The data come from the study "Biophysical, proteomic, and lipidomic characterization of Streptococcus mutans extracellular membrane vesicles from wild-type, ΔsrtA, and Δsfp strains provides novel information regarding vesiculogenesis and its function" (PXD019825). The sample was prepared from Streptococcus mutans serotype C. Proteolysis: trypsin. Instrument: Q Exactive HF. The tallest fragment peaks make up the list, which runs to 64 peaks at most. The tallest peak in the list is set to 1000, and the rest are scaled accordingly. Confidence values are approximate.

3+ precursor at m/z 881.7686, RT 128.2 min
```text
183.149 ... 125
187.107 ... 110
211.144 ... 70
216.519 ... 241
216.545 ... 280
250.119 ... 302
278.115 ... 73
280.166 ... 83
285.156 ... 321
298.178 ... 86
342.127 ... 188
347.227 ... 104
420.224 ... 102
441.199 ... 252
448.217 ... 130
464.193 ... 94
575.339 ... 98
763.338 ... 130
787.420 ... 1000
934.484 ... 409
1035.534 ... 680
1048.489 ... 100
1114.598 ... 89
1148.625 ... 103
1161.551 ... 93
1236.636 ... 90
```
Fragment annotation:
- y3, 347.227
- y5, 575.339
- y7, 787.420
- y8, 934.484
- y9, 1035.534
- y10, 1148.625
- b3, 285.156
- b4, 448.217
- b6, 763.338
- a4, 420.224
- int PL-CO, 183.149
- int VS, 187.107
- int PL, 211.144
- int NY-CO, 250.119
- int NY, 278.115
- int PLS-H2O, 280.166
- int PLS, 298.178
- int PDE, 342.127
- int PDEV, 441.199
- int NYW, 464.193
Likeliest peptide: AVNYWEPLSFSNSITFPDEVSIK
P(correct): 90%
Modified residues: none
Monoisotopic mass: 2642.2904 Da
Mass error: -2.4 ppm
Protein match: Wall-associated protein (wapA, P11000)
Residues: 56-78
Taxon: Streptococcus mutans
Measured neutral mass: 2642.284 Da
Residues the ladder does not order: A1-N3, W5-E6, P7-S13, P17-D18, E19-V20, S21-K23